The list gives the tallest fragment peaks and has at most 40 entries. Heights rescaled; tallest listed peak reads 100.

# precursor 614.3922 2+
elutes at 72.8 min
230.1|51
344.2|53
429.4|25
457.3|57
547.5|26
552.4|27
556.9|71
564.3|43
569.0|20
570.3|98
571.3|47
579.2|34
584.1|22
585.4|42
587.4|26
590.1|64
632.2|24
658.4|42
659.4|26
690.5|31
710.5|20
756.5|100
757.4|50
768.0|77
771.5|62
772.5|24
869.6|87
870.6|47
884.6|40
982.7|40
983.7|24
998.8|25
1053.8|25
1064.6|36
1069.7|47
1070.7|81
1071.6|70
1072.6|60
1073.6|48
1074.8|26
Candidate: [TMT6plex]-NLLWLLAR, 99%
Chemical formula: C56[13C]4H99N14[15N]O12; Mass error: -0.3 ppm; Bond coverage: 7 of 7; Source protein: Autophagy-related protein 7 (PECAL_3P28440, A0A8J2SKW6); Location: 216-223; Observed mass: 1226.770 Da; Order taken from the database: none
What each peak is:
  344.2 b1
  429.4 a2
  457.3 b2
  552.4 b3-H2O
  570.3 b3
  571.3 b3 13C
  658.4 y5
  756.5 b4
  757.4 b4 13C
  771.5 y6
  772.5 y6 13C
  869.6 b5
  870.6 b5 13C
  884.6 y7
  982.7 b6
  983.7 b6 13C
  1053.8 b7

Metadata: Sample organism: Pelagomonas calceolata. Recorded for this sample: strain: CCMP1756; material: cells; medium: Aquil synthetic seawater; mixed conditions: iron replete, deplete and resupply at high and low light, day and night, plus pooled reference; fraction: 9. Protein cleavage by trypsin. Instrument: LTQ Orbitrap Velos; fragmentation: CID. MS2 resolution: low (0.5 m/z tolerance).